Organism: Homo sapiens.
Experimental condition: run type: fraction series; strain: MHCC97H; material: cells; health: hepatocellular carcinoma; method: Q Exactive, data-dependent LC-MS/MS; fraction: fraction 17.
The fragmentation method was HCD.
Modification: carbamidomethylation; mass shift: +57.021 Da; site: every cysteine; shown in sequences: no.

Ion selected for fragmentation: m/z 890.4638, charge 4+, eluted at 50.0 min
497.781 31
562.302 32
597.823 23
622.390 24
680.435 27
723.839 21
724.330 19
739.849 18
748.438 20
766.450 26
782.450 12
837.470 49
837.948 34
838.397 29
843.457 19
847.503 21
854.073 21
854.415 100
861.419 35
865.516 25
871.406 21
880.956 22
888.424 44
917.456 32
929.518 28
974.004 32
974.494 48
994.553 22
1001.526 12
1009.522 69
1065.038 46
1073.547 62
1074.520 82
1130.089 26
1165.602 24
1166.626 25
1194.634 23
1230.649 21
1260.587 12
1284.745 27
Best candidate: (ac)-M(ox)ALIQLGSVEEAIQALIELHNHDLGENHHLR - 90%
Modifications: acetylation on the N-terminus and oxidation on M1
Error: +6.0 ppm
Explained intensity: 27%
Backbone bonds with an ion: 8 of 30
Stretches of unproven order: M1-E11, I17-L19, H20-N21, H22-R31
Annotated peaks:
497.781 31 ?
562.302 32 ?
597.823 23 ?
622.390 24 ?
680.435 27 ?
723.839 21 ?
724.330 19 ?
739.849 18 y12^2
748.438 20 ?
766.450 26 ?
782.450 12 ?
837.470 49 ?
837.948 34 ?
838.397 29 ?
843.457 19 ?
847.503 21 ?
854.073 21 ?
854.415 100 ?
861.419 35 ?
865.516 25 ?
871.406 21 ?
880.956 22 ?
888.424 44 ?
917.456 32 y15^2
929.518 28 ?
974.004 32 y16^2
974.494 48 ?
994.553 22 ?
1001.526 12 ?
1009.522 69 y17^2
1065.038 46 y18-NH3^2
1073.547 62 y18^2
1074.520 82 ?
1130.089 26 y19^2
1165.602 24 y20^2
1166.626 25 b21^2
1194.634 23 ?
1230.649 21 ?
1260.587 12 ?
1284.745 27 ?